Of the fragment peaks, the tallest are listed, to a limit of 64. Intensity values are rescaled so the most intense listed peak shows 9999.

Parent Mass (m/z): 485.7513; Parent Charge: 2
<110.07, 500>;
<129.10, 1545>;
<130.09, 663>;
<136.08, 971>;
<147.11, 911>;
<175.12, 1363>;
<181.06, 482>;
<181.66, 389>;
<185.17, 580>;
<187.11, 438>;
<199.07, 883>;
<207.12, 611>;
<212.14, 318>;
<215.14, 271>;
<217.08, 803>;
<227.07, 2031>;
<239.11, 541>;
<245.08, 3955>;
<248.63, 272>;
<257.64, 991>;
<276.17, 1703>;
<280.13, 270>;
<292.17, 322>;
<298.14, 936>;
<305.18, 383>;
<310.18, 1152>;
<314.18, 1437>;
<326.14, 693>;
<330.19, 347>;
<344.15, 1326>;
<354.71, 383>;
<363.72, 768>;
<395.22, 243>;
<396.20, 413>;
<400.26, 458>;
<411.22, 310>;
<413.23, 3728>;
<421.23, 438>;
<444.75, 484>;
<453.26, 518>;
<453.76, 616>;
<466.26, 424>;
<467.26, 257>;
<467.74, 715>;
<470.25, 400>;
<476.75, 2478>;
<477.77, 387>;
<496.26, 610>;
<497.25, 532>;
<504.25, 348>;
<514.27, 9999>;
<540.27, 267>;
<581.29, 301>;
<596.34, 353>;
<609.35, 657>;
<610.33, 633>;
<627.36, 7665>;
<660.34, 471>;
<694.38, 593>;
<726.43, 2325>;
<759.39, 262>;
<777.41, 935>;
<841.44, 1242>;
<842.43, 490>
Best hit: EDVLTHTR - 0.99
Modified residues: none
Calculated monoisotopic mass: 969.4880 Da
Mass error: +0.1 ppm
Matched intensity: 70%
Cleavages seen: 7 of 7
Precursor neutral mass: 969.488 Da
Residues whose order the peaks leave open: none
Peak identities: imm(H) at 110.07; y1 at 175.12; int LT at 215.14; a2 at 217.08; b2-H2O at 227.07; int TH at 239.11; b2 at 245.08; y4-H2O++ at 248.63; y4++ at 257.64; y2 at 276.17; y5-H2O++ at 305.18; y5++ at 314.18; b3-H2O at 326.14; b3 at 344.15; y6-H2O++ at 354.71; y6++ at 363.72; y3-H2O at 395.22; y3-NH3 at 396.20; y3 at 413.23; y7++ at 421.23; precursor-H2O++ at 476.75; y4-H2O at 496.26; y4-NH3 at 497.25; y4 at 514.27; b5-H2O at 540.27; y5-H2O at 609.35; y5-NH3 at 610.33; y5 at 627.36; y6 at 726.43
Looks chimeric with: KM(+15.99)IDGVYK, charge 2, m/z 485.26; its peaks: y1 at 147.11; y2 at 310.18; y4 at 466.26; b4 at 504.25; y5 at 581.29; b6 at 660.34; y6 at 694.38

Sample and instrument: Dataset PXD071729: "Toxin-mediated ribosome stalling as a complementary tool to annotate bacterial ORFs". Species: Mycobacterium tuberculosis H37Rv. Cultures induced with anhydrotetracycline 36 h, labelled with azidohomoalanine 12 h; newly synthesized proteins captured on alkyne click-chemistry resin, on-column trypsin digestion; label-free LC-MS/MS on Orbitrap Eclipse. Proteins were digested with trypsin. Instrument used: Orbitrap Eclipse.